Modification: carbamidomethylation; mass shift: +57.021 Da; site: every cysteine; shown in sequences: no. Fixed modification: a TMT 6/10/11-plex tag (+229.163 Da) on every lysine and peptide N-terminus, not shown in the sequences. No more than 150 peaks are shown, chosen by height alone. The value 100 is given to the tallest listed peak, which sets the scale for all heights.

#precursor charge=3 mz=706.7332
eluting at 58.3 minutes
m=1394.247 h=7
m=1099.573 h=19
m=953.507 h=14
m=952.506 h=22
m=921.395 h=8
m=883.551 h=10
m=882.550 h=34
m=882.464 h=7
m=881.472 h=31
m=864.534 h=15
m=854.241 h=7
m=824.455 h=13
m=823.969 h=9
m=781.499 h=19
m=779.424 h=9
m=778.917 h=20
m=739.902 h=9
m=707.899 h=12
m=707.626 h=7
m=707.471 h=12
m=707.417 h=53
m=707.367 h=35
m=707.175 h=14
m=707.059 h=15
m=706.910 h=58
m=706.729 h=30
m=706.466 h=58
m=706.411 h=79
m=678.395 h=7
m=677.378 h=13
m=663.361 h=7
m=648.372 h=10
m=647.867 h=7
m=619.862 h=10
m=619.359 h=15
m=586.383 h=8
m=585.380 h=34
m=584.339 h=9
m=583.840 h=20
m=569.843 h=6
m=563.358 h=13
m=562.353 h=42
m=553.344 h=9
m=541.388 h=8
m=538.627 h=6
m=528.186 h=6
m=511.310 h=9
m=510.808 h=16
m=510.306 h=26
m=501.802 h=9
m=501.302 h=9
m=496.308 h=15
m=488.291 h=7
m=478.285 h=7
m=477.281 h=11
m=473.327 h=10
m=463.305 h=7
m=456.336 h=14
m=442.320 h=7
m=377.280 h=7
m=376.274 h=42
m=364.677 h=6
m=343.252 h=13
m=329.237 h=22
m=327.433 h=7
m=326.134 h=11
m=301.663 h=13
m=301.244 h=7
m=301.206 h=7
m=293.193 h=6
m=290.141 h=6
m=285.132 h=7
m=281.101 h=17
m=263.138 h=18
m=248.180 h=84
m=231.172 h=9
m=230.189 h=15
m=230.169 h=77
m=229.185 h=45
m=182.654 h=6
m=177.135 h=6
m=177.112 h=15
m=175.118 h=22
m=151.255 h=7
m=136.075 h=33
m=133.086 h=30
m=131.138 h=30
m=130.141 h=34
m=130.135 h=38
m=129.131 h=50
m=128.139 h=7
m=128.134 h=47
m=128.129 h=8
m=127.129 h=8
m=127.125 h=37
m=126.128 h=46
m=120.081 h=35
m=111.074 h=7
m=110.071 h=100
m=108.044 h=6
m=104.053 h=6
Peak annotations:
110.071 → immonium H
111.074 → immonium H iso1
120.081 → immonium F
126.128 → reporter
127.125 → reporter
127.129 → reporter
128.129 → reporter
128.134 → reporter
128.139 → reporter
129.131 → reporter
130.135 → reporter
130.141 → reporter
131.138 → reporter
230.169 → cleaved tag
231.172 → cleaved tag iso1
285.132 → internal HF
343.252 → b1
376.274 → y1
377.280 → y1 iso1
456.336 → b2
501.302 → b7-H2O(2+)
501.802 → b7-H2O(2+) iso1
510.306 → b7(2+)
510.808 → b7(2+) iso1
511.310 → b7(2+) iso2
562.353 → y2
563.358 → y2 iso1
583.840 → b8(2+)
584.339 → b8(2+) iso1
585.380 → b3
586.383 → b3 iso1
619.359 → b9(2+)
619.862 → b9(2+) iso1
647.867 → b10(2+)
648.372 → b10(2+) iso1
677.378 → y3
706.729 → prec(3+)
707.059 → prec(3+) iso1
778.917 → b12(2+)
779.424 → b12(2+) iso1
781.499 → b5
824.455 → y4
864.534 → b6-H2O
881.472 → y5
882.550 → b6
883.551 → b6 iso1
952.506 → y6
953.507 → y6 iso1
1099.573 → y7
Best match: LLEPVTHFAGFDWK [very strong]
PTMs: only the fixed ones
Elemental formula: C97[13C]8H154N20[15N]2O24
Calculated mass: 2117.1715 Da
Error: +2.9 ppm
Explained intensity: 56%
Cleavages seen: 12 of 13
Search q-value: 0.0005
Protein match: Ferrous iron transport protein B (feoB, A0ABX6NLI3)
Residues: 675-688
Measured neutral mass: 2117.178 Da
Order taken from the database: P4-V5

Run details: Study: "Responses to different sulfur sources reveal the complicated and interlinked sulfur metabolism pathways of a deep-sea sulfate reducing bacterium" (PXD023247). Origin (species): Oceanidesulfovibrio marinus. Proteins were digested with trypsin. The instrument in this experiment was Q Exactive Plus; ions were fragmented by HCD.